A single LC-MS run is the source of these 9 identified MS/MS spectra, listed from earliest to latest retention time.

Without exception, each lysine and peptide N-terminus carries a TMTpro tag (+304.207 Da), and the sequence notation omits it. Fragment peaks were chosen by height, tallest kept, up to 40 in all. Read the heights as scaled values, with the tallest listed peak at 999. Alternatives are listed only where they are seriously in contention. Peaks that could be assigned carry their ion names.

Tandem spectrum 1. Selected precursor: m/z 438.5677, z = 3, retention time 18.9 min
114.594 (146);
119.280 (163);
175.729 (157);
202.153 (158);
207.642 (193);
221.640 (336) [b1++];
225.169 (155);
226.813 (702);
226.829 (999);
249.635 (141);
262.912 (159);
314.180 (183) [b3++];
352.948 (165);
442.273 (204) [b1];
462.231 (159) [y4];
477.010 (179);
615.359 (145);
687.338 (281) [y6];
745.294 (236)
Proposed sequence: HANPQTADR
ID confidence: highly likely

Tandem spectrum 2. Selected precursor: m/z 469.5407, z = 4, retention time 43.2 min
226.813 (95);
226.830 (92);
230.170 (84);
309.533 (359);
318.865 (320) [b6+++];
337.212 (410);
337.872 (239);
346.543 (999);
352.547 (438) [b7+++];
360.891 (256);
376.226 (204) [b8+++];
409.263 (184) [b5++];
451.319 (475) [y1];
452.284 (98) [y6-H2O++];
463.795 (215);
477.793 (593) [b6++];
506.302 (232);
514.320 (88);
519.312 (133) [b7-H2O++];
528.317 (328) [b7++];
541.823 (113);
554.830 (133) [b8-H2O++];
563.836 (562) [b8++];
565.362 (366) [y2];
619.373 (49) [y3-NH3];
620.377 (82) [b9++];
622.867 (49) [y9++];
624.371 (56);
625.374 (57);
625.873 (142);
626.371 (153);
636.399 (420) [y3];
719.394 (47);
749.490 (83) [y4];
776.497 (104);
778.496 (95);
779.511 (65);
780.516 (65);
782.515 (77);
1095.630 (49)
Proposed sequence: RLGVSHTAIANK
ID confidence: almost certain

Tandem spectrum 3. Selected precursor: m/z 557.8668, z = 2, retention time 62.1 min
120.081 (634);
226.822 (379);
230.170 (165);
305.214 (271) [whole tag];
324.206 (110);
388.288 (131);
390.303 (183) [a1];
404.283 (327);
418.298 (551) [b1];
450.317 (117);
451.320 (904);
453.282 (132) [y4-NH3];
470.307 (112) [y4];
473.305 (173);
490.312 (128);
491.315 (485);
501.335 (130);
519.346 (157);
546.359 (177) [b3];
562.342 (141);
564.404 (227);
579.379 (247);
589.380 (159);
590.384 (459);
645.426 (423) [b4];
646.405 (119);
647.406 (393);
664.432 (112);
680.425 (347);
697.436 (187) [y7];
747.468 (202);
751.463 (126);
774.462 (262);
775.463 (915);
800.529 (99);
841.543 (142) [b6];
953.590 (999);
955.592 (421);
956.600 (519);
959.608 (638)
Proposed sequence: LAGVPVVR
ID confidence: highly likely
Probably mixed in: VSVGQFATQK (3+, m/z 558.33): 451.320 -> y1 | 491.315 -> b2 | 579.379 -> y2 | 590.384 -> b3 | 647.406 -> b4 | 680.425 -> y3 | 751.463 -> y4 | 775.463 -> b5

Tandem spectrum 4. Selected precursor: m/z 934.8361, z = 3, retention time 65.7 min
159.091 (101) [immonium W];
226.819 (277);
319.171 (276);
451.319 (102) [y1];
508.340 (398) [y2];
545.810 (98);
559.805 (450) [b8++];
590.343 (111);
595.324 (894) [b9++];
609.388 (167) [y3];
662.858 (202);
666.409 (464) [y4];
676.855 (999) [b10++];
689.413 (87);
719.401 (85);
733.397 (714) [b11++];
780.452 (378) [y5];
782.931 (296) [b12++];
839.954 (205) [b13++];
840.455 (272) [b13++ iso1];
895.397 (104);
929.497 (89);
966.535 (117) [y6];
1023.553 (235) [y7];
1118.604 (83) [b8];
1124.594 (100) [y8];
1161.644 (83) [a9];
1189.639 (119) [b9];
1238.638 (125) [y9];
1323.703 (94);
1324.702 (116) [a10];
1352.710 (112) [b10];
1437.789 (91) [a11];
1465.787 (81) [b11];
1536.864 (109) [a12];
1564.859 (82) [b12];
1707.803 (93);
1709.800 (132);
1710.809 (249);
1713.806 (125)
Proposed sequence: RMQAAGAQAYLVNTGWNGTGK
ID confidence: almost certain

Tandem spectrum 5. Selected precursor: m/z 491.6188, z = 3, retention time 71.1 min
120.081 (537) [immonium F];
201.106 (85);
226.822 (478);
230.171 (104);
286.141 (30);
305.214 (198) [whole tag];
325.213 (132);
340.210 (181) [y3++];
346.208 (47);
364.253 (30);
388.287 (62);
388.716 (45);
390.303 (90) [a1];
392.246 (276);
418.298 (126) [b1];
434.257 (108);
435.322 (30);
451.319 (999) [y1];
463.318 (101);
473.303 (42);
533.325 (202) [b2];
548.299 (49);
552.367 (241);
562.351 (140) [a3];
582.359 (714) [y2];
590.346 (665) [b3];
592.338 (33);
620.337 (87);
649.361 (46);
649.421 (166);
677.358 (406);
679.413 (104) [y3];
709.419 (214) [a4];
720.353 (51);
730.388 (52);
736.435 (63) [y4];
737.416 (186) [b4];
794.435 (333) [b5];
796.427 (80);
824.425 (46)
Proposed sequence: IDGFGPMK
ID confidence: almost certain

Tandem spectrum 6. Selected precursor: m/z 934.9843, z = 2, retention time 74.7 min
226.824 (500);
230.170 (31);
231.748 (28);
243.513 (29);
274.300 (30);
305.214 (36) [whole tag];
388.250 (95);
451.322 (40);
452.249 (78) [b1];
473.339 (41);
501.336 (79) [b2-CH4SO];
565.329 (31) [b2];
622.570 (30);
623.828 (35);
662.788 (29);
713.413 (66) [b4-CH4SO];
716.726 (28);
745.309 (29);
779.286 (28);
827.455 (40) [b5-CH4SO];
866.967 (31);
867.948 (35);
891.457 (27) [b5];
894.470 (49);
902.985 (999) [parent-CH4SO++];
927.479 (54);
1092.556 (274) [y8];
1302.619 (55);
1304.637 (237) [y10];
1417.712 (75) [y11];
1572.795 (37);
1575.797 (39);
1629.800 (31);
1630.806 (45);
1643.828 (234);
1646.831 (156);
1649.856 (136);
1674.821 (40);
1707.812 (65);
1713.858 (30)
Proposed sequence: M(ox)LPDNINQWYVR
ID confidence: highly likely

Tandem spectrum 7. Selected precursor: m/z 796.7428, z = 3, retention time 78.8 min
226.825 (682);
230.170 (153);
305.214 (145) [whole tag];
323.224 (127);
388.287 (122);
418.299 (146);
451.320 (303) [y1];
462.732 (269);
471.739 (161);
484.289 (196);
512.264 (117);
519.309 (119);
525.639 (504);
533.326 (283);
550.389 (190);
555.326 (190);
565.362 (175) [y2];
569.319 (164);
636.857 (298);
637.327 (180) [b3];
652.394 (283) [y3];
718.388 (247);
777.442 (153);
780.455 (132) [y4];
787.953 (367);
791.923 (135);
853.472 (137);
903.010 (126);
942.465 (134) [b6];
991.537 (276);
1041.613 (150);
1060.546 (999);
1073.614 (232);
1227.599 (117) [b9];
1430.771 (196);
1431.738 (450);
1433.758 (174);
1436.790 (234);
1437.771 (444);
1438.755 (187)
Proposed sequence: ANM(ox)FGTVADYFAQSNK
ID confidence: highly likely

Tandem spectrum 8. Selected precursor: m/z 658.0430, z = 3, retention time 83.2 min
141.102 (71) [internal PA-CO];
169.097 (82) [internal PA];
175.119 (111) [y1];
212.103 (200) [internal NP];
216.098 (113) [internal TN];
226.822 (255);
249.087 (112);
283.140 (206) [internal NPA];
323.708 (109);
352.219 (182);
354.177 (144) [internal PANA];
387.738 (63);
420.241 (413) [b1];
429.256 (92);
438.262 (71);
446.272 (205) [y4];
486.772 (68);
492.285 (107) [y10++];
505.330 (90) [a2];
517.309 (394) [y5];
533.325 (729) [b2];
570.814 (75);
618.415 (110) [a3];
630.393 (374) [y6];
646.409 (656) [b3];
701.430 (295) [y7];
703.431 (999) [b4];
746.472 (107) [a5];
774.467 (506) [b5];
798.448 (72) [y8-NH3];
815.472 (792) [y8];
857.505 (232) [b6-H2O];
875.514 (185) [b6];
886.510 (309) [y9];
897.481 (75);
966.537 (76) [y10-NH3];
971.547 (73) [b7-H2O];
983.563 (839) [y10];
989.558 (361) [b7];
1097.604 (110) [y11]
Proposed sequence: DLLGATNPANALAGTLR
ID confidence: almost certain

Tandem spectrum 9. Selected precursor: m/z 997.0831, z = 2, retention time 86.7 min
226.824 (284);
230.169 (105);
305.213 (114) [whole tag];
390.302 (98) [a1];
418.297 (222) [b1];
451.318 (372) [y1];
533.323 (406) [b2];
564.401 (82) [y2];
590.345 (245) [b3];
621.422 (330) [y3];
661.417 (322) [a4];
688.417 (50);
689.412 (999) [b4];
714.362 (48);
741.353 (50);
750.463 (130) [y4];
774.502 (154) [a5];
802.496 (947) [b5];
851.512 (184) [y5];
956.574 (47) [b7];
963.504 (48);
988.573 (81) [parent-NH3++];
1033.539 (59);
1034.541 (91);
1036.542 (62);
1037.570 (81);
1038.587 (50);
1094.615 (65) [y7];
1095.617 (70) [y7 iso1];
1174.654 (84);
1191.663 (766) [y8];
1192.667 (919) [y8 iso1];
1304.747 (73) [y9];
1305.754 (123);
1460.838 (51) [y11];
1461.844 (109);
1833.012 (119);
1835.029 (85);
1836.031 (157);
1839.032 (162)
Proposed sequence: LDGVIPGWTEGLK
ID confidence: almost certain

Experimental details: Enzyme used for proteolysis: trypsin. MS instrument: Orbitrap Fusion Lumos.